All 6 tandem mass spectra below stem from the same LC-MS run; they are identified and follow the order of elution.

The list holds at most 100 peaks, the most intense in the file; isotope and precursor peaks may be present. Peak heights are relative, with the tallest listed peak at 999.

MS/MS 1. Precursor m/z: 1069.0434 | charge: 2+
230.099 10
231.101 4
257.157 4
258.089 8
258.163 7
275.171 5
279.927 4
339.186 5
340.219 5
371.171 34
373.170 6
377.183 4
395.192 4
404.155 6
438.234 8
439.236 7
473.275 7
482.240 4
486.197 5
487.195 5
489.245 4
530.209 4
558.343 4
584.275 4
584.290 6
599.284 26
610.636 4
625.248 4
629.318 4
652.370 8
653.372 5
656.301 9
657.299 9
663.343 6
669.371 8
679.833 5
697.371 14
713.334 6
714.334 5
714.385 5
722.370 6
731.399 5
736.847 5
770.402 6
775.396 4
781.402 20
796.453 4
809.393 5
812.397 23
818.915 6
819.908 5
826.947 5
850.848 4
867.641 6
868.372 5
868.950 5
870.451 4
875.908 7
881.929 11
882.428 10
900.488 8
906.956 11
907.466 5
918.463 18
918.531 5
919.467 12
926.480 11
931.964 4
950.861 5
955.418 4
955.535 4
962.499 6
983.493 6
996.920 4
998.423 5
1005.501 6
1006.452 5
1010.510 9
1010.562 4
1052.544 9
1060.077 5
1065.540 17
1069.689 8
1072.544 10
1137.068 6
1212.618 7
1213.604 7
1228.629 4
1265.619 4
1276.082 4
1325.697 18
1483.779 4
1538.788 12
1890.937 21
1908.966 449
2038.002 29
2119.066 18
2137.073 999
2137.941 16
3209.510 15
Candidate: VEPC[Carbamidomethyl]IGGVIFFHETLYQK
Assignment confidence: very likely
Alternative assignments: none close
Molecular formula: C100H149N23O27S; Precursor error: +0.4 ppm
Peak assignments: 257.157 is y2-H2O, 275.171 is y2, 371.171 is PC[Carbamidomethyl]I internal, 438.234 is y3, 486.197 is b4, 599.284 is b5, 652.370 is y5, 653.372 is y5+i, 656.301 is b6, 663.343 is y10^2, 713.334 is b7, 714.334 is b7+i, 781.402 is y6, 812.397 is b8, 918.463 is y7, 919.467 is y7+i, 931.964 is b16^2, 1010.510 is y17-H2O^2, 1065.540 is y8, 1072.544 is b10, 1212.618 is y9, 1325.697 is y10, 1538.788 is y13, 1890.937 is y16-H2O, 1908.966 is y16, 2038.002 is y17, 2137.073 is parent

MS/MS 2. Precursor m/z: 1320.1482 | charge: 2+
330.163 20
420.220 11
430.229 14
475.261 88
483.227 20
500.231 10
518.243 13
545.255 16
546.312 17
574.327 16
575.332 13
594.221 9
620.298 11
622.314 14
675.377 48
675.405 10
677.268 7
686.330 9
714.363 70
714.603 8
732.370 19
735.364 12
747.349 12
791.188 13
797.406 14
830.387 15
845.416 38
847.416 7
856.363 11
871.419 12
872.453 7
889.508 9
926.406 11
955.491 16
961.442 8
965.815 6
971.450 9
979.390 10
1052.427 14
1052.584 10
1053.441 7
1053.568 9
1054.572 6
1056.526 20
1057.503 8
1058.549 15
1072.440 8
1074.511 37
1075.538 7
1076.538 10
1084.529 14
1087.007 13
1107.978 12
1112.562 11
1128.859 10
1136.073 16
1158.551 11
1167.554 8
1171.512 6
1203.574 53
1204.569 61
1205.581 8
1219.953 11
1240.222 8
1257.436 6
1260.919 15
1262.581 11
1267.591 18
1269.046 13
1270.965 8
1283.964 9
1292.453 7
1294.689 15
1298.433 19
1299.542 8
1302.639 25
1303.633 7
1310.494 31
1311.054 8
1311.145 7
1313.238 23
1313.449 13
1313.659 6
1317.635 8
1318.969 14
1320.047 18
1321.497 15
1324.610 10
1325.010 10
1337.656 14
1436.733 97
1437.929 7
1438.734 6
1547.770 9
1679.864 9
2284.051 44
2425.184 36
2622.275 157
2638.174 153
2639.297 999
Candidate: DVTTTTLNDLEPGTEYTITVTAQR
Assignment confidence: very likely
Alternative assignments: none close
Molecular formula: C112H183N29O44; Precursor error: -5.9 ppm
Peak assignments: 475.261 is y4, 500.231 is b5-H2O, 518.243 is b5, 574.327 is y5, 575.332 is y5+i, 675.377 is y6, 714.363 is b7-H2O, 732.370 is b7, 889.508 is y8, 961.442 is b9, 1052.584 is y9, 1056.526 is b10-H2O, 1057.503 is b10-NH3, 1074.511 is b10, 1203.574 is b11, 1204.569 is b11+i, 1205.581 is b11+2i, 1311.145 is parent-H2O^2, 1436.733 is y13, 1547.770 is y14-H2O, 2425.184 is y22, 2639.297 is parent

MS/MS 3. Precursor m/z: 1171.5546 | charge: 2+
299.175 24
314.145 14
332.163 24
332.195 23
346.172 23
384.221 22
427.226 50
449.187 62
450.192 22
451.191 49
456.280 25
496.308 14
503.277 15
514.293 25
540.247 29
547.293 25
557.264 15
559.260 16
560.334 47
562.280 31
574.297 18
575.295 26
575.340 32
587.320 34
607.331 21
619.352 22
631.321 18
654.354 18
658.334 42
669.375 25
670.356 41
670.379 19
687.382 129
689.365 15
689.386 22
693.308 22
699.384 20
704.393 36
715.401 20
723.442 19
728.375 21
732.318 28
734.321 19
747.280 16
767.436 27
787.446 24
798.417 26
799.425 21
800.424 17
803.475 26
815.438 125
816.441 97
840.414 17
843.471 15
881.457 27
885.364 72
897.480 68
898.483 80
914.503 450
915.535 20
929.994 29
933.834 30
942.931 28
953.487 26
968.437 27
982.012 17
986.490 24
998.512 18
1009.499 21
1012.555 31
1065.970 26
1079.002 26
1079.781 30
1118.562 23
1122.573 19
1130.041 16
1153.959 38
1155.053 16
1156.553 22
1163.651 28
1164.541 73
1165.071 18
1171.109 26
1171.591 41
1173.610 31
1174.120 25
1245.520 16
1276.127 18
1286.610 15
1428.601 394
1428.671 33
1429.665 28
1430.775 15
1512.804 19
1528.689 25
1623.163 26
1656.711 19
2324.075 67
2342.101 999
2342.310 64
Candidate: FLQNALGAVPSPFDC[Carbamidomethyl]YLC[Carbamidomethyl]NR
Assignment confidence: very likely
Alternative assignments: none close
Molecular formula: C104H156N28O30S2; Precursor error: -1.6 ppm
Peak assignments: 314.145 is QNA internal, 427.226 is LQNA internal, 449.187 is y3, 450.192 is y3+i, 557.264 is b5-NH3, 562.280 is y4, 574.297 is b5, 669.375 is b6-H2O, 670.356 is b6-NH3, 670.379 is b6-H2O+i, 687.382 is b6, 787.446 is a8, 798.417 is b8-NH3, 799.425 is b8-NH3+i, 800.424 is b8-NH3+2i, 815.438 is b8, 816.441 is b8+i, 885.364 is y6, 897.480 is b9-NH3, 914.503 is b9, 968.437 is y17-H2O^2, 1428.601 is y11, 2342.101 is parent

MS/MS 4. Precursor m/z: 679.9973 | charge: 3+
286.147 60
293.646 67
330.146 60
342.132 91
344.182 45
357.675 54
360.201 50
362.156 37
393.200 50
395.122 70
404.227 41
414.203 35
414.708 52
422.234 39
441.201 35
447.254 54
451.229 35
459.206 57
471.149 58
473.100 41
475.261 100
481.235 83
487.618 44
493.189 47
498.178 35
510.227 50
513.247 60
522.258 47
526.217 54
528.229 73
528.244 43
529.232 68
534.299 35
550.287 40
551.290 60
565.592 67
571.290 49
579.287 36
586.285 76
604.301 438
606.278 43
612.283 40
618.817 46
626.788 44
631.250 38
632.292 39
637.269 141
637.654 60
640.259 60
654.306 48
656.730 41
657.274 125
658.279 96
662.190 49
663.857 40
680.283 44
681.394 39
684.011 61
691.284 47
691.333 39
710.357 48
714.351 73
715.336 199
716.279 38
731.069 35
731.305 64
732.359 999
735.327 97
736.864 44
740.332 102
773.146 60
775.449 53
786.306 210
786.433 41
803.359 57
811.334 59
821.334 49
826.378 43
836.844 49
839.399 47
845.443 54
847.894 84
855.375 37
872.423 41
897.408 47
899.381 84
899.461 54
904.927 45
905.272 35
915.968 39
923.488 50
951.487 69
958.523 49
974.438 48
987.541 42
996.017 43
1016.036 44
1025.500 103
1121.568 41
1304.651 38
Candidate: FFPEDVSEELIQEATQR
Assignment confidence: near certain
Alternative assignments: none close
Molecular formula: C90H136N22O32; Precursor error: +0.5 ppm
Peak assignments: 286.147 is y2-NH3, 293.646 is y5-H2O^2, 357.675 is y6-H2O^2, 404.227 is y3, 414.708 is y7-NH3^2, 459.206 is SEEL internal, 475.261 is y4, 528.229 is PEDVS internal, 586.285 is y5-H2O, 604.301 is y5, 714.351 is y6-H2O, 715.336 is y6-NH3, 732.359 is y6, 735.327 is b6, 845.443 is y7, 872.423 is y15^2, 958.523 is y8

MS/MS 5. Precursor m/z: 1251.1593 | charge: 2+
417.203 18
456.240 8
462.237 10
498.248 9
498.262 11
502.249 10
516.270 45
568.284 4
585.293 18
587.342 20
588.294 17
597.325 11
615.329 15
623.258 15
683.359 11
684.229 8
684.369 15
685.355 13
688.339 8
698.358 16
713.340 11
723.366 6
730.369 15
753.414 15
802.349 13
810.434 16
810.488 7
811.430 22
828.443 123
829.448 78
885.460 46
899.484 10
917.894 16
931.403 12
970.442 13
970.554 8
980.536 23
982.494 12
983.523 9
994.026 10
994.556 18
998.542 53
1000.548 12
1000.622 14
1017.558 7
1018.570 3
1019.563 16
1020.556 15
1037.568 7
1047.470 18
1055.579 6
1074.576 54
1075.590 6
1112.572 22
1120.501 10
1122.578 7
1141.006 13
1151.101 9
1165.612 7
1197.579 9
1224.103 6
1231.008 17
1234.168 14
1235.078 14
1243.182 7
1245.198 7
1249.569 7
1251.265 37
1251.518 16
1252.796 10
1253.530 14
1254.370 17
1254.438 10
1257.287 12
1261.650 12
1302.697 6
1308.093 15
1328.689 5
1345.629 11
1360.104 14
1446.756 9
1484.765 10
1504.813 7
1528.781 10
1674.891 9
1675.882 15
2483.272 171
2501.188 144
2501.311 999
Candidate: SITDVVNVGIGGSDLGPLM[Oxidation]VTEALK
Assignment confidence: very likely
Alternative assignments: none close
Molecular formula: C108H185N27O38S; Precursor error: -2.2 ppm
Peak assignments: 498.248 is b5-H2O, 516.270 is b5, 597.325 is b6-H2O, 615.329 is b6, 810.434 is b8-H2O, 828.443 is b8, 829.448 is b8+i, 885.460 is b9, 970.554 is a10, 980.536 is b10-H2O, 998.542 is b10, 1017.558 is y9, 1018.570 is y9+i, 1037.568 is b11-H2O, 1055.579 is b11, 1074.576 is y10, 1112.572 is b12, 1151.101 is y23^2, 1302.697 is y12, 1446.756 is y14, 1484.765 is b16

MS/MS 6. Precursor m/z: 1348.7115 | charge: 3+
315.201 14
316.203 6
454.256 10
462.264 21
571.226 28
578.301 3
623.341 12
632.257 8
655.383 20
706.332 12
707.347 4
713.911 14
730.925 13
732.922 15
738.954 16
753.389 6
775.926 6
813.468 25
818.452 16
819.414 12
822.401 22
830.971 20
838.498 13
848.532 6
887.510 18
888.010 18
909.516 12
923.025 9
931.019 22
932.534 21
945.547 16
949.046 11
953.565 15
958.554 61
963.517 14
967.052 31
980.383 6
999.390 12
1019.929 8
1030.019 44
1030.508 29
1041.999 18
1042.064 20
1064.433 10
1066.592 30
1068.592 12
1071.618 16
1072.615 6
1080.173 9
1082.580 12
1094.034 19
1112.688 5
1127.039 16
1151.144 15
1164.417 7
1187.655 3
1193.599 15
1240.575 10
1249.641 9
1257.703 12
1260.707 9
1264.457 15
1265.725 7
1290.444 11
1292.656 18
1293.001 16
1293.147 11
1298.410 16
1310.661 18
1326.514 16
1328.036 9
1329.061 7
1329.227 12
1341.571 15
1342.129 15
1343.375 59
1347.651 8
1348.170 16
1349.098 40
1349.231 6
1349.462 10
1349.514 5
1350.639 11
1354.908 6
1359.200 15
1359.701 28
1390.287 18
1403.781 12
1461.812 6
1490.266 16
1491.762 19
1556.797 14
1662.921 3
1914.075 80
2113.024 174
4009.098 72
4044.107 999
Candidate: TAVINRPISNPPTVSLLSAPIGTTQYLM[Oxidation]C[Carbamidomethyl]IIEDFAPK
Assignment confidence: very likely
Alternative assignments: none close
Molecular formula: C181H295N45O55S2; Precursor error: +0.4 ppm
Peak assignments: 315.201 is y3, 316.203 is y3+i, 462.264 is y4, 655.383 is b6, 706.332 is y6, 730.925 is b14^2, 819.414 is y7, 822.401 is y13^2, 830.971 is b16^2, 887.510 is b17^2, 888.010 is b17^2+i, 931.019 is b18^2, 1066.592 is b10, 1071.618 is b21^2, 1127.039 is y20-H2O^2, 1260.707 is b12, 1292.656 is y23^2, 1293.147 is y23^2+i, 1556.797 is b29^2, 1914.075 is b19-H2O, 2113.024 is y18, 4044.107 is parent

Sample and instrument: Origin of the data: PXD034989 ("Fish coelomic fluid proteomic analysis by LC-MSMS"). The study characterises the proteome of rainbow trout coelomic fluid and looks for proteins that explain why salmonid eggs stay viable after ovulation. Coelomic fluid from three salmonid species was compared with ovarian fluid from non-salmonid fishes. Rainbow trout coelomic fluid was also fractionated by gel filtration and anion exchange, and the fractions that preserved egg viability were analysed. The digest was prepared with trypsin. Spectra were acquired on timsTOF Pro.